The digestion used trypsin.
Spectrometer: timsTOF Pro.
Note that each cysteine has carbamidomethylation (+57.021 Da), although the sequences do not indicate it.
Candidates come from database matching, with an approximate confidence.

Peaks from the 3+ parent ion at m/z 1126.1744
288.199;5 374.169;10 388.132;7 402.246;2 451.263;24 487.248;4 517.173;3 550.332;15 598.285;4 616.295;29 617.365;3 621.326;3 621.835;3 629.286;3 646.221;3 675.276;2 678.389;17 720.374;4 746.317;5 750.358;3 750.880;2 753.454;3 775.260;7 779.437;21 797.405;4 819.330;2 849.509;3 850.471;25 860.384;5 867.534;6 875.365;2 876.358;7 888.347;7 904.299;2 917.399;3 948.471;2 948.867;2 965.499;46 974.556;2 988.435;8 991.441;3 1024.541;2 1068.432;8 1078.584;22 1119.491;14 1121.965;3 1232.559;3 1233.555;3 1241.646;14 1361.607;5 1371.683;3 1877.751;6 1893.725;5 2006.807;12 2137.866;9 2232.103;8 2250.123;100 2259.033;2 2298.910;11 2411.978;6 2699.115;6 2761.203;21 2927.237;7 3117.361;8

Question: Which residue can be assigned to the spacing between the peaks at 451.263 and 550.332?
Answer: The spacing comes out at 99.069. That corresponds to valine (V), residue mass 99.068.

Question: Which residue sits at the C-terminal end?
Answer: It is arginine (R).

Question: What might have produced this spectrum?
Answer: EIPFEPM(+15.99)GAMLEEEEEEEYLDATQVYLR
Estimated confidence: high

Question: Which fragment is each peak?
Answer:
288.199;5[y2+] 374.169;10[internal PFE] 388.132;7[internal EEE] 402.246;2[none] 451.263;24[y3+] 487.248;4[b4+] 517.173;3[internal EEEE] 550.332;15[y4+] 598.285;4[b5-H2O+] 616.295;29[b5+] 617.365;3[none] 621.326;3[y10++] 621.835;3[none] 629.286;3[none] 646.221;3[none] 675.276;2[internal PFEPM(+15.99)G] 678.389;17[y5+] 720.374;4[none] 746.317;5[none] 750.358;3[y12++] 750.880;2[none] 753.454;3[none] 775.260;7[none] 779.437;21[y6+] 797.405;4[none] 819.330;2[none] 849.509;3[none] 850.471;25[y7+] 860.384;5[b7+] 867.534;6[none] 875.365;2[none] 876.358;7[none] 888.347;7[none] 904.299;2[none] 917.399;3[b8+] 948.471;2[y8-NH3+] 948.867;2[none] 965.499;46[y8+] 974.556;2[none] 988.435;8[b9+] 991.441;3[none] 1024.541;2[none] 1068.432;8[none] 1078.584;22[y9+] 1119.491;14[b10+] 1121.965;3[none] 1232.559;3[b11+] 1233.555;3[b11+ isotope] 1241.646;14[y10+] 1361.607;5[b12+] 1371.683;3[none] 1877.751;6[b16+] 1893.725;5[none] 2006.807;12[b17+] 2137.866;9[none] 2232.103;8[none] 2250.123;100[none] 2259.033;2[none] 2298.910;11[b19+] 2411.978;6[b20+] 2699.115;6[b23+] 2761.203;21[y23+] 2927.237;7[none] 3117.361;8[y26-NH3+]